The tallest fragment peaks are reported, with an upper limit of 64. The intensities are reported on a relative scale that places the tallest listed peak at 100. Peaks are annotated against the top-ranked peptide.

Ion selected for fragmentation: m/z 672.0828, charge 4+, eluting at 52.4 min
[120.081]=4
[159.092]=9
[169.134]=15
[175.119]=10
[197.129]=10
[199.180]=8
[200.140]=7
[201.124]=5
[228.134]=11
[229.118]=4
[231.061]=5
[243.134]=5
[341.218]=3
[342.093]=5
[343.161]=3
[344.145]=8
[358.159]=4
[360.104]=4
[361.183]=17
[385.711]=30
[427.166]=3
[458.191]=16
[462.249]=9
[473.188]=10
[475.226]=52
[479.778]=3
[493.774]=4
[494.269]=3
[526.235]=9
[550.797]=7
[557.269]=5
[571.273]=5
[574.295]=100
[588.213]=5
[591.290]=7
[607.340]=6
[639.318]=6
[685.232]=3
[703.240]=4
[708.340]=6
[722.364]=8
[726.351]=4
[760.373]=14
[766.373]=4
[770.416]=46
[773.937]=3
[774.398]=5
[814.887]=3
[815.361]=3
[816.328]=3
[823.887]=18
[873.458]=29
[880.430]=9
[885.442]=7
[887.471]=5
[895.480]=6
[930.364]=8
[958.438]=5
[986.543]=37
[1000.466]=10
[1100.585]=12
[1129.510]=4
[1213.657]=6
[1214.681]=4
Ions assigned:
175.119: y1
361.183: y3
475.226: y4
574.295: y5
770.416: y7
385.711: y7++
885.442: y8
1000.466: y9
1129.510: y10
760.373: b6
873.458: b7
986.543: b8
493.774: b8++
1100.585: b9
550.797: b9++
607.340: b10++
722.364: b12++
557.269: y5-NH3
169.134: int PV-CO
197.129: int PV
200.140: int IN-CO
201.124: int ID-CO
228.134: int IN
229.118: int ID
231.061: int DD
243.134: int EL
341.218: int LIN
342.093: int EDD-H2O
343.161: int NID
344.145: int IDD
358.159: int DLE
360.104: int EDD
458.191: int NIDD
473.188: int DDLE
120.081: imm(F)
Candidates, best first: {"VNNRFELINIDDLEDDPVVNGER": "firm"}
Modifications: none | Mass error: -0.8 ppm | Bond coverage: 14 of 22 | Protein: Ribosome quality control complex subunit TCF25 (TCF25, Q9BQ70) | Organism: Homo sapiens

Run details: The sample analysed here came from Homo sapiens. Proteins were proteolysed with trypsin. Fragmentation | HCD.